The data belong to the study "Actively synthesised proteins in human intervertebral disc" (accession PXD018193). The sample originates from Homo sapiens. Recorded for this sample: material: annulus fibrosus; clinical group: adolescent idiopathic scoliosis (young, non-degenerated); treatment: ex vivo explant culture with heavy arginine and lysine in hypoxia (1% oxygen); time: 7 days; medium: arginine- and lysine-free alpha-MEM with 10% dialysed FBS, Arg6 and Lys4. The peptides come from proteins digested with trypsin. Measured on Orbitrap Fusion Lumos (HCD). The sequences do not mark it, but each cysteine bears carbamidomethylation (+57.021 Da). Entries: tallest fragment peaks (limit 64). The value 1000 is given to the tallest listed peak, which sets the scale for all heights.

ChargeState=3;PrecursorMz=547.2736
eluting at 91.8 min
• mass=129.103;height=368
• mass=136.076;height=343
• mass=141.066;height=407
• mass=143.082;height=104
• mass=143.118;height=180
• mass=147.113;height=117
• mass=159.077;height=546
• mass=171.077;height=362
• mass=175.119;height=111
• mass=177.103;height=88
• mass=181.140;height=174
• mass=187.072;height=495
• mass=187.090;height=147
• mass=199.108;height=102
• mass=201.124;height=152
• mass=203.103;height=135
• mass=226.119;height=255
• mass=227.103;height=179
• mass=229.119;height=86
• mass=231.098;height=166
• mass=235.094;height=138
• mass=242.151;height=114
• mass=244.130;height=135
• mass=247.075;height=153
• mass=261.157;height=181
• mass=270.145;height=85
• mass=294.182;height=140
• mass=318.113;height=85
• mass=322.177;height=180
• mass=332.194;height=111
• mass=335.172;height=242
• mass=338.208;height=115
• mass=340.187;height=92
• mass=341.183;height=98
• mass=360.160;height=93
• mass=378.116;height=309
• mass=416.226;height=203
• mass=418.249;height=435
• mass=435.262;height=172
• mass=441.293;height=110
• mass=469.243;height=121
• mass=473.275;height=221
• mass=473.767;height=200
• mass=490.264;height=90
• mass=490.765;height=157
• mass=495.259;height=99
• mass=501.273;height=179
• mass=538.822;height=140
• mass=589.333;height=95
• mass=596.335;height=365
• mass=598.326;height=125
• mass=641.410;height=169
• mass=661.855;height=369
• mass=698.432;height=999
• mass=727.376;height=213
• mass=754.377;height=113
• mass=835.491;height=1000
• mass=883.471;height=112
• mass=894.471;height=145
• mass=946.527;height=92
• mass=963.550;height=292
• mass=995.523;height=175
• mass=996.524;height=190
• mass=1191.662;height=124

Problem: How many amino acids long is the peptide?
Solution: 14 residues in total.

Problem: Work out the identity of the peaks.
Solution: 181.140 -> y1 +R[Label:13C(6)]; 441.293 -> y3 +FL; 641.410 -> y5 +SL; 698.432 -> y6 +G; 835.491 -> y7 +H; 418.249 -> y7^2+; 963.550 -> y8 +Q; 538.822 -> y9^2+ +L; 1191.662 -> y10 +D; 596.335 -> y10^2+; 661.855 -> y11^2+ +M; 727.376 -> y12^2+ +M; 187.072 -> b2 +GE; 318.113 -> b3 +M; 946.527 -> y8-17; 473.275 -> y8-18^2+; 473.767 -> y8-17^2+; 159.077 -> a2; 201.124 -> internal-SL; 229.119 -> internal-DL; 242.151 -> internal-LQ; 247.075 -> internal-MD; 360.160 -> internal-MDL; 378.116 -> internal-MMD

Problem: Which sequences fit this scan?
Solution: GEMMDLQHGSLFLR[Label:13C(6)]
Probability: 0.99
Other contenders: none

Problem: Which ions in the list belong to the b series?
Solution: b2 and b3.

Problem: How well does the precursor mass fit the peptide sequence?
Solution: The theoretical m/z is 547.2724, which gives an error of +2.2 ppm.